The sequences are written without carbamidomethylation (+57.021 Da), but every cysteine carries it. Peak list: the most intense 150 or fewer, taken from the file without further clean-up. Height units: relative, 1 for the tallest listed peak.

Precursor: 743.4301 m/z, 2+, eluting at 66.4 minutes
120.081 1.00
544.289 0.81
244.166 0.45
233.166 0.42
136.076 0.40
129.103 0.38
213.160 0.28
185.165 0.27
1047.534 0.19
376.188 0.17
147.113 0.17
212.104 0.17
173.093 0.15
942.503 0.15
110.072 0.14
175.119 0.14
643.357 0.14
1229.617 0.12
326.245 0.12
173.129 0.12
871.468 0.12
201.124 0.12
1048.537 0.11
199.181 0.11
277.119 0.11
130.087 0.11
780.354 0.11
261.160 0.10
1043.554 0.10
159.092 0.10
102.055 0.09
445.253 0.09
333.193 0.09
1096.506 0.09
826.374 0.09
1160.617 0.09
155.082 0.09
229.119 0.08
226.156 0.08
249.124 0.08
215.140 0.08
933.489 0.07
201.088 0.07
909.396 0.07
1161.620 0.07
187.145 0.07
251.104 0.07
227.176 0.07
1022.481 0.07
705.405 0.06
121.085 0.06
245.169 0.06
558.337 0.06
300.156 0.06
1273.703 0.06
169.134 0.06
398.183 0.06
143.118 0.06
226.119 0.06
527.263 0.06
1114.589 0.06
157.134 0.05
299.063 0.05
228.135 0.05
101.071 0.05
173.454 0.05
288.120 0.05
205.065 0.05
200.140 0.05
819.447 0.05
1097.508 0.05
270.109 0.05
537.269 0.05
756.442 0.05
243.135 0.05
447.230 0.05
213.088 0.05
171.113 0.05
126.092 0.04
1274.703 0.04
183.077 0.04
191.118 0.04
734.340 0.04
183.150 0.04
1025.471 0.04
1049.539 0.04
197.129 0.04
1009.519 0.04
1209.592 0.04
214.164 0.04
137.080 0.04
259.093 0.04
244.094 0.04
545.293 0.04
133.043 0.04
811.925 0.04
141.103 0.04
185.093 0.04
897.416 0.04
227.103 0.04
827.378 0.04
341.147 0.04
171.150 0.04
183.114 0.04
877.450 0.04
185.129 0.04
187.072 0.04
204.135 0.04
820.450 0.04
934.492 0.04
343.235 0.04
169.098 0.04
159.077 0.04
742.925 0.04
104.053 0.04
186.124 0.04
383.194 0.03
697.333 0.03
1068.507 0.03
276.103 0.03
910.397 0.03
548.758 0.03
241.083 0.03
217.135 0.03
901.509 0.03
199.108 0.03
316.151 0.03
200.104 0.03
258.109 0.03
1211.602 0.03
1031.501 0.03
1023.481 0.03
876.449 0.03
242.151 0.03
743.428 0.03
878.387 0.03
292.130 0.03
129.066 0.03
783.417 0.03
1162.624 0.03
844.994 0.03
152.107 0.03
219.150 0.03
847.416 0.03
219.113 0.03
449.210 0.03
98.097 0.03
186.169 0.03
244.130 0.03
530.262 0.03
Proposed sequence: IVLLNNNFLGNVR (confident)
PTMs: none | Molecular formula: C67H112N20O18 | Observed mass: 1484.846 Da | Residues whose order the peaks leave open: I1-V2, G10-V12
What each peak is:
120.081 → immonium F
121.085 → immonium F isotope
175.119 → y1
185.165 → a2
186.169 → a2 isotope
213.160 → b2
214.164 → b2 isotope
326.245 → b3
445.253 → y4
558.337 → y5
705.405 → y6
743.428 → precursor^2
819.447 → y7
820.450 → y7 isotope
933.489 → y8
934.492 → y8 isotope
1047.534 → y9
1048.537 → y9 isotope
1049.539 → y9 2nd isotope
1160.617 → y10
1161.620 → y10 isotope
1162.624 → y10 2nd isotope
1273.703 → y11
1274.703 → y11 isotope

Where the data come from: Proteolysis was carried out with trypsin. Recorded with HCD fragmentation (instrument: Orbitrap Fusion Lumos).